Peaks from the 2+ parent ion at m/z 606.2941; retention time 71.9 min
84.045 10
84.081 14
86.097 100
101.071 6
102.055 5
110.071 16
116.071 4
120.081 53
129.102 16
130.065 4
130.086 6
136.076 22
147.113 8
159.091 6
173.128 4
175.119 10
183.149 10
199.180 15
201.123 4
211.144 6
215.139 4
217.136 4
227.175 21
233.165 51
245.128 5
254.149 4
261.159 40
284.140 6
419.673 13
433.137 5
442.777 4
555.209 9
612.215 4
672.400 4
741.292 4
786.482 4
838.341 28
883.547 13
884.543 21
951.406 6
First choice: IFLPWC(mmts)MQK
Confidence: 0.99
Close rivals: none in contention
Mods: methylthio (MMTS) blocking on C6
Error: +2.9 ppm
From protein: D-aspartate oxidase-like isoform X1 (LOC103517161, A0A1S4EL47)
Organism: Diaphorina citri
Neutral mass: 1210.574 Da
Fragment assignments:
- immonium L/I, 86.097
- immonium F, 120.081
- a2, 233.165
- b2, 261.159
- y6, 838.341
- y1-18, 129.102
- immonium K-17, 84.081
- y6^2, 419.673
- immonium Q-17, 84.045
- int. LP-28, 183.149
- y4, 555.209
- y1, 147.113
- immonium Q, 101.071
- int. LP, 211.144
- y1-17, 130.086
- int. PW, 284.140
- immonium W, 159.091
- int. PWC(mmts), 433.137
- y5, 741.292

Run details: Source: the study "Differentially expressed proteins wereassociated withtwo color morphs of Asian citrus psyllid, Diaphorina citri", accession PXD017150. The biological source of the sample is Diaphorina citri. Protein digestion was performed with trypsin. Spectra were acquired on Q Exactive.